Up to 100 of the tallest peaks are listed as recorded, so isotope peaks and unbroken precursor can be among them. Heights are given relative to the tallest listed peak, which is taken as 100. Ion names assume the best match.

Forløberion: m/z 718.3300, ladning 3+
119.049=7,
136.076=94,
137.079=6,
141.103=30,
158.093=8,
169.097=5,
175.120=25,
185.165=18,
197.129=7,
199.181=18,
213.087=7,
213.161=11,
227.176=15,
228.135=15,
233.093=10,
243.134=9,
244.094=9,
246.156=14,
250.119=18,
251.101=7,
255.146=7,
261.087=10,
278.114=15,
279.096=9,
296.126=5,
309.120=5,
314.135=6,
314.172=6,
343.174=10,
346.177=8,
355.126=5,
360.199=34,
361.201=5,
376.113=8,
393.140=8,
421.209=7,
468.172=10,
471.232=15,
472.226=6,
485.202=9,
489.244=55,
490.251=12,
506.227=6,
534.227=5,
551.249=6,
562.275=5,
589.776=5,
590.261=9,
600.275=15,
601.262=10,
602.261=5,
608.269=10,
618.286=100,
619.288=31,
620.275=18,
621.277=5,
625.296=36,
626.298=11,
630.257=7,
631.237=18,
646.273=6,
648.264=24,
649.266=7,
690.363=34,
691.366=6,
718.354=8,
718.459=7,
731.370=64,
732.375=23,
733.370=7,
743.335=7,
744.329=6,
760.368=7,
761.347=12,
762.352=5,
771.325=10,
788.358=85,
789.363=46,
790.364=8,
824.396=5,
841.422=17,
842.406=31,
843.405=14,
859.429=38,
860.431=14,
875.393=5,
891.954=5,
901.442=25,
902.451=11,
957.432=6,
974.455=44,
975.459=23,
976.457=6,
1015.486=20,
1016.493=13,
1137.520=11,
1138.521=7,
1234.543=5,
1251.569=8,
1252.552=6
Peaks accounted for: y1 +R at 175.120, y2 +A at 246.156, y3 +N at 360.199, y4 +E at 489.244, y5 +E at 618.286, y6 +L at 731.370, y7 +Q at 859.429, y8 +D at 974.455, y9 +Y at 1137.520, y10 +N at 1251.569, y1-NH3 at 158.093, y3-NH3 at 343.174, y4-H2O at 471.232, y5-H2O at 600.275, y5-NH3 at 601.262, y7-H2O at 841.422, y7-NH3 at 842.406, y7-H2O 2+ at 421.209, y8-NH3 at 957.432, y10-NH3 at 1234.543, b5-H2O at 551.249, b6-H2O at 608.269, a2 at 228.135, internal PD at 213.087, internal LE at 243.134, internal DQ at 244.094, internal NY-CO at 250.119, internal YD-CO at 251.101, internal NY at 278.114, internal YD at 279.096, internal PDT-H2O at 296.126, internal PDT at 314.135, internal NYD at 393.140, internal INYD at 506.227, imm. Y at 136.076, imm. Y 13C at 137.079, y3 13C at 361.201, y4 13C at 490.251, y5-NH3 13C at 602.261, y5 13C at 619.288, y6 13C at 732.375, y7-NH3 13C at 843.405, y7 13C at 860.431, y8 13C at 975.459, y8 13C2 at 976.457, y9 13C at 1138.521
Best hit: (+42.01)-VNPDTGYINYDQLEENAR
Estimated confidence: 99%
Not ruled out: n/a
Chemical formula: C92H137N25O35
Theoretical neutral mass: 2151.9709 Da
Bonds covered: 10 of 17
Source protein: Serine hydroxymethyltransferase, cytosolic (SHMT1, P34896)
Protein positions: 174-191
Organism: Homo sapiens

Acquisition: The origin of the sample is Homo sapiens. Proteins were subjected to digestion with trypsin. Fragmented using HCD.